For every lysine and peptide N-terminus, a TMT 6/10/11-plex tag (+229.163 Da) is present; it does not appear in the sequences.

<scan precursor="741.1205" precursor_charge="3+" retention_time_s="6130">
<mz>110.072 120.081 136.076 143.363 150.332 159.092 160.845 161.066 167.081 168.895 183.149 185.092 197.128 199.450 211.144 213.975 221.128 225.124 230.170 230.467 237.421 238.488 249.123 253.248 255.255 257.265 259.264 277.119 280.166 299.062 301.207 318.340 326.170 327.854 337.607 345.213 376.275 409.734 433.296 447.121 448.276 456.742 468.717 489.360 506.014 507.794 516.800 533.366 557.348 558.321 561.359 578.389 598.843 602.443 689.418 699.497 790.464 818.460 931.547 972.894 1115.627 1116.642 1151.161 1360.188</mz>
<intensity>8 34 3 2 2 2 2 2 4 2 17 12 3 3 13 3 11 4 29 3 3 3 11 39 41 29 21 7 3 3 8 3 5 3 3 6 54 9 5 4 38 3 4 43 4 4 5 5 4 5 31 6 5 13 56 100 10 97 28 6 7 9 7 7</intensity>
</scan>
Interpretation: AFLQELTTFEIPLLK
P(correct): 0.90
Modifications: only the fixed ones
Chemical formula: C101[13C]8H175N19[15N]2O27
Calculated mass: 2220.3175 Da
Explained intensity: 67%
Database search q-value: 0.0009
Taxon: Pisum sativum
Residues the ladder does not order: T7-I11
Fragment annotation:
376.275 y1
489.360 y2
602.443 y3
699.497 y4
301.207 b1
448.276 b2
561.359 b3
689.418 b4
818.460 b5
931.547 b6
1115.627 b8-H2O
533.366 a3
790.464 a5
183.149 internal-IP-CO
211.144 internal-IP
221.128 internal-TF-CO
249.123 internal-TF
277.119 internal-FE
120.081 immonium F
230.170 cleaved tag

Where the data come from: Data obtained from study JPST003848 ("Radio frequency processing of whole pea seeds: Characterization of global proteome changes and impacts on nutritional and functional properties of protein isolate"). Taxon: Lathyrus oleraceus subsp. oleraceus. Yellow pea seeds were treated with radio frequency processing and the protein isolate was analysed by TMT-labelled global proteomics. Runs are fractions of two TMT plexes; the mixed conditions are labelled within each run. Conditions of this sample: material: seed protein isolate. Proteolytic enzyme: trypsin. Acquisition was done on Q Exactive.